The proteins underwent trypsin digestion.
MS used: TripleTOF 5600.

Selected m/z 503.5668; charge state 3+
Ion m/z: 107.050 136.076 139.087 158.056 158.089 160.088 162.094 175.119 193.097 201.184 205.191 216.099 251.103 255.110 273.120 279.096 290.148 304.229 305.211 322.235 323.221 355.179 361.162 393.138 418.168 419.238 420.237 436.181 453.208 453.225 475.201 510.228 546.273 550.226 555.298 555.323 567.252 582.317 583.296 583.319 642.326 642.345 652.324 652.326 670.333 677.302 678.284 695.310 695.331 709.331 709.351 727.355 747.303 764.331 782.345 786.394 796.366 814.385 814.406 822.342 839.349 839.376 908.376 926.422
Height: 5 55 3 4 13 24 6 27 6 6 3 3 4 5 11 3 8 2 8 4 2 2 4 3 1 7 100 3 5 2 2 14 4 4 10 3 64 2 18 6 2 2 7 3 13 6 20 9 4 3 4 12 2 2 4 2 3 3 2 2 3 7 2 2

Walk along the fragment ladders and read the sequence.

The precursor sits at m/z 503.5668 with charge 3+, so the neutral mass is 1507.679 Da.

Take water plus a proton (19.018) as the start and read the y series from the C-terminus:
y1 175.119: +156.101 = R
y2 290.148: +115.029 = D
y3 453.208: +163.060 = Y
y4 510.228: +57.020 = G
y5 567.252: +57.024 = G
y6 695.310: +128.058 = Q
y7 782.345: +87.035 = S
y8 839.376: +57.031 = G
How far from the last y ion to MH+? 669.31 = residues not identified by this step

Take a proton (1.007) as the start and read the b series from the N-terminus:
b1 420.237: +419.230 = D with the terminal +304.21
b2 583.296: +163.059 = Y
b3 670.333: +87.037 = S
b4 727.355: +57.022 = G
b5 814.385: +87.030 = S

The spectrum matches (+304.21)-DYSGSQGGYDR, whose calculated mass is 1507.685 Da.

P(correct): 99%
Interpreted peaks: 420.24: b1+ | 567.25: y5+ | 136.08: imm(Y) | 175.12: y1+ | 678.28: y6-NH3+ | 583.30: b2+ | 510.23: y4+ | 670.33: b3+ | 727.36: b4+ | 273.12: y2-NH3+ | 555.30: a2+ | 695.31: y6+ | 290.15: y2+ | 305.21: cleaved tag | 652.32: b3-H2O+ | 839.38: y8+ | 677.30: y6-H2O+ | 453.21: y3+ | 550.23: y5-NH3+ | 251.10: internal YS | 782.35: y7+ | 709.35: b4-H2O+ | 216.10: internal SQ | 279.10: internal YD | 796.37: b5-H2O+ | 814.39: b5+ | 393.14: internal GGYD | 436.18: y3-NH3+ | 908.38: y9-H2O+ | 822.34: y8-NH3+ | 642.35: a3+ | 786.39: a5+ | 764.33: y7-H2O+